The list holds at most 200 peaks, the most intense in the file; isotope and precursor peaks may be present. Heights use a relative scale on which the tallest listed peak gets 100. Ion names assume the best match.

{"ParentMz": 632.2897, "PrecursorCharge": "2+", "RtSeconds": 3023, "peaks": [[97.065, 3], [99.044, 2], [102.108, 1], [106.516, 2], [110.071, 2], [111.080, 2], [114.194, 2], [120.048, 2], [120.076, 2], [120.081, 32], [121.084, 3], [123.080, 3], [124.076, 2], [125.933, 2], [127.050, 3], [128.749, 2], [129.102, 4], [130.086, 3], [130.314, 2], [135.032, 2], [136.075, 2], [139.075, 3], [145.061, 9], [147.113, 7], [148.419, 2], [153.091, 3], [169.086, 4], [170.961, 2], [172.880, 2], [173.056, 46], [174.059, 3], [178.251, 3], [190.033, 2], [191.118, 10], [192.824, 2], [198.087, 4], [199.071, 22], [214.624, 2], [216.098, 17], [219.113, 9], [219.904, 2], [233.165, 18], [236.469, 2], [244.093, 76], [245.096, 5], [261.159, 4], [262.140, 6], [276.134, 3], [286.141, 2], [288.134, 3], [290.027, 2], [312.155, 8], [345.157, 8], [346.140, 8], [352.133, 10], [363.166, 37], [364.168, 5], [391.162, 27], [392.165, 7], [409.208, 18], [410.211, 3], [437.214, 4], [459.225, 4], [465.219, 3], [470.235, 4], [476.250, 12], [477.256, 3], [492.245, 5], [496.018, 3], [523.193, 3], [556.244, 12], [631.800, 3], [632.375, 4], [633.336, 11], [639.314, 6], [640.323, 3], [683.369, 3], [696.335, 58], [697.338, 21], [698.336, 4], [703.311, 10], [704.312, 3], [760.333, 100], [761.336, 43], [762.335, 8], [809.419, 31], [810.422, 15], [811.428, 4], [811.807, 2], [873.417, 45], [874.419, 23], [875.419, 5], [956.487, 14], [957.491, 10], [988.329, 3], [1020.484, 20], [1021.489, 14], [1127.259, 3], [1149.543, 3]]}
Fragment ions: 120.08 [imm. F], 121.08 [imm. F M+1], 129.10 [y1-H2O], 130.09 [y1-NH3], 145.06 [a2], 147.11 [y1], 173.06 [b2], 174.06 [b2 M+1], 191.12 [int AF-CO], 216.10 [a3], 219.11 [int AF], 233.17 [int FI-CO], 244.09 [b3], 245.10 [b3 M+1], 261.16 [int FI], 262.14 [y2], 276.13 [int GAF], 352.13 [int GFM[+15.9949]], 363.17 [a4], 364.17 [a4 M+1], 391.16 [b4], 392.17 [b4 M+1], 409.21 [y3], 410.21 [y3 M+1], 437.21 [y7++], 465.22 [int IGFM[+15.9949]], 492.25 [y4-CH4SO], 556.24 [y4], 639.31 [y5-CH4SO], 696.34 [y6-CH4SO], 697.34 [y6-CH4SO M+1], 698.34 [y6-CH4SO M+2], 703.31 [y5], 704.31 [y5 M+1], 760.33 [y6], 761.34 [y6 M+1], 762.34 [y6 M+2], 809.42 [y7-CH4SO], 810.42 [y7-CH4SO M+1], 811.43 [y7-CH4SO M+2], 873.42 [y7], 874.42 [y7 M+1], 875.42 [y7 M+2], 956.49 [y8-CH4SO], 957.49 [y8-CH4SO M+1], 1020.48 [y8], 1021.49 [y8 M+1]
Proposed peptide: N[+0.9840]GAFIGFM[+15.9949]FDK (very high, 98%)
Mods: deamidation on N1 and oxidation on M8
Molecular formula: C59H82N12O17S
Precursor mass error: +0.5 ppm
Share of listed intensity explained: 82%
Backbone bonds with an ion: 9 of 10
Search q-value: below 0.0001
Measured neutral mass: 1262.565 Da
Stretches of unproven order: N1-G2

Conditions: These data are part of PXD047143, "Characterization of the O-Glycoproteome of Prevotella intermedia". Sample species: Prevotella intermedia ATCC 25611 = DSM 20706. Sample details: strain: ATCC 25611. Proteolytic enzyme: trypsin. Run on Orbitrap Fusion Lumos.